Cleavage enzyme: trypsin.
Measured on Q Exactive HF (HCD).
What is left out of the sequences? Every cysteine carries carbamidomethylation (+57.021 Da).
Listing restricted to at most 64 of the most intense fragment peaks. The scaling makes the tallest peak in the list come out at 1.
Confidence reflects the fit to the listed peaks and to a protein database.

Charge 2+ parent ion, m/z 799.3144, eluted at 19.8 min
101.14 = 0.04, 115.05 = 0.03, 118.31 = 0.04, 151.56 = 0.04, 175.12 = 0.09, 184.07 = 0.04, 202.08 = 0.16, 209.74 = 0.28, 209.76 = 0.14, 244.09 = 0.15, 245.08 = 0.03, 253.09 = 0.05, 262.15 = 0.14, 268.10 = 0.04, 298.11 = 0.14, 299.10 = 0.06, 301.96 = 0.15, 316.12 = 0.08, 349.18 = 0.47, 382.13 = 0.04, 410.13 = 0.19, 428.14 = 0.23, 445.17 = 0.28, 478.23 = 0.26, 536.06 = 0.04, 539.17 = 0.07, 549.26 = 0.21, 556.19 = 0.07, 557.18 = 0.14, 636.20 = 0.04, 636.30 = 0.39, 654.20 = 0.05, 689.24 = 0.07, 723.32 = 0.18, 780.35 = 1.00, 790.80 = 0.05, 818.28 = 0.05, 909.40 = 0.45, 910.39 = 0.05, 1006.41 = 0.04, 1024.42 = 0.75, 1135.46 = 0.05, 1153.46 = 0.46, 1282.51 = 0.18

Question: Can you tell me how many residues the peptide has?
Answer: It contains 16 residues.

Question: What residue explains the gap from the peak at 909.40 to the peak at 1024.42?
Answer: Subtraction gives 115.02, which matches the residue mass of aspartate (D) (115.03).

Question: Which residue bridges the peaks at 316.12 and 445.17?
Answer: The two peaks differ by 129.05; this matches glutamate (E), residue mass 129.04.

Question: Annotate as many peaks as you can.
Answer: y1 +R at 175.12, y2 +S at 262.15, y3 +S at 349.18, y4 +E at 478.23, y5 +A at 549.26, y6 +S at 636.30, y7 +S at 723.32, y8 +G at 780.35, y9 +E at 909.40, y10 +D at 1024.42, y11 +E at 1153.46, y12 +E at 1282.51, b2 +GG at 115.05, b3 +S at 202.08, b4 +N at 316.12, b5 +E at 445.17, b7 +ED at 689.24, b8 +E at 818.28, y10-H2O at 1006.41, y11-H2O at 1135.46, b3-H2O at 184.07, b4-H2O at 298.11, b4-NH3 at 299.10, b5-NH3 at 428.14, b6-NH3 at 557.18, parent-NH3^2 at 790.80, internal-NE at 244.09, internal-ED at 245.08

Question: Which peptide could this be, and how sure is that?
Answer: GGSNEEDEGSSAESSR - firm

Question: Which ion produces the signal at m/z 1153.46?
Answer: The signal at m/z 1153.46 corresponds to y11, namely the last 11 residues (EDEGSSAESSR), charge 1+.